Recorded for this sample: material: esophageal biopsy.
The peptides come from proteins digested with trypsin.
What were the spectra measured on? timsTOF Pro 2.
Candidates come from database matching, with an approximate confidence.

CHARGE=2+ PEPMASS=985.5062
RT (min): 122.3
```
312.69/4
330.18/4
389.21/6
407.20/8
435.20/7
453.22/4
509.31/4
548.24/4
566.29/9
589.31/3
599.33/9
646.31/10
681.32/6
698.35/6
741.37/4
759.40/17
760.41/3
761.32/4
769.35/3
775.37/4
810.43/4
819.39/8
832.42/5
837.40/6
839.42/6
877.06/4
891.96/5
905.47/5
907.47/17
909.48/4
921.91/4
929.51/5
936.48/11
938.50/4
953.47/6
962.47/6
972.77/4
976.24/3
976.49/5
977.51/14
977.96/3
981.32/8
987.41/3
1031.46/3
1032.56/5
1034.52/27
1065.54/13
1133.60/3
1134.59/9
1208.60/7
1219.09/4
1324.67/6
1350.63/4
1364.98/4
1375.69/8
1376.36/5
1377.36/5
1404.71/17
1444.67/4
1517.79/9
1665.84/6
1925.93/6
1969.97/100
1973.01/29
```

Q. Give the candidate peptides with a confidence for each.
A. FASFIDK(fo)VQFLEQQNK
Probability correct: 0.90

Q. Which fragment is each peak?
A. 1034.52 (y8), 759.40 (y6), 1404.71 (y11), 936.48 (b8), 646.31 (y5), 1517.79 (y12), 566.29 (b5), 819.39 (b7-H2O), 435.20 (b4-H2O), 389.21 (y3), 1324.67 (b11), 837.40 (b7), 681.32 (b6), 976.49 (p-H2O++), 453.22 (b4), 1133.60 (y9)